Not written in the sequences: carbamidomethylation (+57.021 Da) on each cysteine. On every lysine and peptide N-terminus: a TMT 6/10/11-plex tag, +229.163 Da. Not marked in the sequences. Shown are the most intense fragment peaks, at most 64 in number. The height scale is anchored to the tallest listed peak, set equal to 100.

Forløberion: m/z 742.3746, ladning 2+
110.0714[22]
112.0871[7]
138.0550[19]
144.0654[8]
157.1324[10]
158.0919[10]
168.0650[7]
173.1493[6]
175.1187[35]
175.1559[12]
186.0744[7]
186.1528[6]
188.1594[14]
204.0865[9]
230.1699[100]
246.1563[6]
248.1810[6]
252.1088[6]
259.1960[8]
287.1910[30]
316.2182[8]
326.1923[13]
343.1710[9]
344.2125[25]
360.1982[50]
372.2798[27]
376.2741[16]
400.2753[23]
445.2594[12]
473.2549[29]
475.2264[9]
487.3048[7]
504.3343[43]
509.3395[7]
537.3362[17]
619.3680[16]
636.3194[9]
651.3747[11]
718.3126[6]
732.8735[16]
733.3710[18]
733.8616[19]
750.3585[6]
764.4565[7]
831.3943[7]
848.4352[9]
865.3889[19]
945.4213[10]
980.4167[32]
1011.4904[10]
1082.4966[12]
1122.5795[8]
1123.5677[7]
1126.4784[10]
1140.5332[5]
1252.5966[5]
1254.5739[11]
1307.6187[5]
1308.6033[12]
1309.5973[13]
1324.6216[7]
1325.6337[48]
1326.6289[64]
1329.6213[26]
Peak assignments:
ion	m/z
whole tag	230.1699
a1	316.2182
b1	344.2125
y1	376.2741
a2	445.2594
b2	473.2549
y2-NH3	487.3048
y2	504.3343
y3	619.3680
b3	636.3194
precursor-H2O^2	733.3710
precursor-NH3^2	733.8616
b4	750.3585
y5-NH3	831.3943
y5	848.4352
b5	865.3889
b6	980.4167
y6	1011.4904
y7	1140.5332
Proposed peptide: NEYNDDQK
Confidence: secure
Mods: only the fixed ones
Molecular formula: C57[13C]8H100N14[15N]2O23
Calculated mass: 1482.7356 Da
Matched intensity: 37%
Precursor neutral mass: 1482.735 Da
Order taken from the database: none

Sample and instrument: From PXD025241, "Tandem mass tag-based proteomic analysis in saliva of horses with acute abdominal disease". Source species: Equus caballus. Conditions of this sample: material: saliva; mixed conditions: acute abdominal disease and healthy horses with pooled internal standard. The enzyme used for digestion was trypsin. MS used: Q Exactive Plus.